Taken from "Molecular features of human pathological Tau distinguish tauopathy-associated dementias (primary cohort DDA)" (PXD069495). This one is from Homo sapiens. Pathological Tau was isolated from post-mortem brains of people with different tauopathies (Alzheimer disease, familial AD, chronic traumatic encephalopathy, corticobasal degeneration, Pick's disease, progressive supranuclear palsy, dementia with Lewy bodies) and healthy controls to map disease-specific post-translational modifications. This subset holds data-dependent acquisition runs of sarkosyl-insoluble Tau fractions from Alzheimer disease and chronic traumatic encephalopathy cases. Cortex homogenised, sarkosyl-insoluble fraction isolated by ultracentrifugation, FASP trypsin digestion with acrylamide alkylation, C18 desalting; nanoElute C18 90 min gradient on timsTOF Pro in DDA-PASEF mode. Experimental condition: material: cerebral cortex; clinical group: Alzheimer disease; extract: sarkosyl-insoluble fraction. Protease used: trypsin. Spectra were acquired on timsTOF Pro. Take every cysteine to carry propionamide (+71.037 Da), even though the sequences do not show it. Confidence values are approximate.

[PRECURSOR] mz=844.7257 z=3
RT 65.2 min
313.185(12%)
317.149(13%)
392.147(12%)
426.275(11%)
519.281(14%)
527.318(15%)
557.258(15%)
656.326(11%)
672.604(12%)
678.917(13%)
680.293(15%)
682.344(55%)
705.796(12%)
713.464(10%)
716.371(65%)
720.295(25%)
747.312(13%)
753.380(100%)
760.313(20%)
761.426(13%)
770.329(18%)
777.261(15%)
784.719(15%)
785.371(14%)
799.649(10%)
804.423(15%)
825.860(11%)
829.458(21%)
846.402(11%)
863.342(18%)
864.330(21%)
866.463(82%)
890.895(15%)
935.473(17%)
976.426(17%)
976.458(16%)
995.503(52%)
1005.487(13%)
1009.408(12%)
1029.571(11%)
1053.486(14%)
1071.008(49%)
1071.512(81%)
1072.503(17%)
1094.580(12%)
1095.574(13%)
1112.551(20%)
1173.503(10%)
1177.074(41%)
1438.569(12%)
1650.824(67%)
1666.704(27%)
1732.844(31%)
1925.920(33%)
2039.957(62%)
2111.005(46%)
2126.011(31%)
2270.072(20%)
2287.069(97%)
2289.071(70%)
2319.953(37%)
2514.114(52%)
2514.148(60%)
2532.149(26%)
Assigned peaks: 317.149 internal TNT, 392.147 b(3), 519.281 y(5), 557.258 internal PSDKE, 656.326 internal PSDKEV, 682.344 y(6), 753.380 y(7), 760.313 b(13)-18(2+), 864.330 b(7)-18, 866.463 y(8), 995.503 y(9), 1071.008 y(19)(2+), 1071.512 y(19)(2+) 13C, 1094.580 y(10), 1095.574 y(10) 13C, 1438.569 b(12), 1650.824 y(15), 1666.704 b(14), 1925.920 y(17), 2039.957 y(18), 2270.072 y(20)-18, 2532.149 parent
Proposed sequence: DEFTNTCPSDKEVEIAYSDVAK
Confidence in the match: probable, 90%
PTMs: only the fixed ones; Elemental formula: C108H166N26O42S; Intensity explained: 45%; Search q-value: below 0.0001; Protein: Chloride intracellular channel protein 4 (CLIC4, Q9Y696); Organism: Homo sapiens; Measured neutral mass: 2531.155 Da; Residues the ladder does not order: D1-F3, T6-C7, P8-E12, S18-K22